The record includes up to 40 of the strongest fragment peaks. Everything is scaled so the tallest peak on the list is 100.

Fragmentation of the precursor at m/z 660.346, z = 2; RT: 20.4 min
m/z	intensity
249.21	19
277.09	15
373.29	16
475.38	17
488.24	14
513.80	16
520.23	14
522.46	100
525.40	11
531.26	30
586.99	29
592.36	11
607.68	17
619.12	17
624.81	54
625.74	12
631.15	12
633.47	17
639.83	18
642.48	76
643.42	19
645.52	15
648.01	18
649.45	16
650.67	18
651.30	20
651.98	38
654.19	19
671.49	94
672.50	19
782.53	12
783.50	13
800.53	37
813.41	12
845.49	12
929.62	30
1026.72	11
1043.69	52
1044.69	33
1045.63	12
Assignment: FENEEPVSLKK, 99%
PTMs: none | Elemental formula: C59H94N14O20 | Monoisotopic mass: 1318.6769 Da | Share of listed intensity explained: 54% | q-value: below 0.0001 | Precursor neutral mass: 1318.677 Da
Fragment matches: 475.38 is y4 | 671.49 is y6 | 800.53 is y7 | 929.62 is y8 | 1043.69 is y9 | 522.46 is y9²⁺ | 586.99 is y10²⁺ | 277.09 is b2 | 520.23 is b4 | 649.45 is b5 | 845.49 is b7 | 782.53 is y7-H2O | 783.50 is y7-NH3 | 373.29 is b3-H2O | 249.21 is a2 | 651.30 is precursor-H2O²⁺ | 672.50 is y6 iso1 | 1044.69 is y9 iso1

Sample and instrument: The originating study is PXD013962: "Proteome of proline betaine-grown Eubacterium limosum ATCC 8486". Sampled organism(s): Eubacterium limosum. Anaerobic cultures harvested at OD600 0.45; cryogrinding, RIPA and urea/thiourea lysis, TCA precipitation, trypsin digestion; 2D LC (high-pH C18, 8 fractions, then low-pH C18) on Orbitrap Fusion with CID/ETD ion-trap MS2. Sample conditions: strain: ATCC 8486; material: cells; medium: defined medium with 50 mM proline betaine; treatment: growth substrate proline betaine. The protease used was trypsin. MS instrument: Orbitrap Fusion. Expect fragment mass errors of up to 0.5 m/z.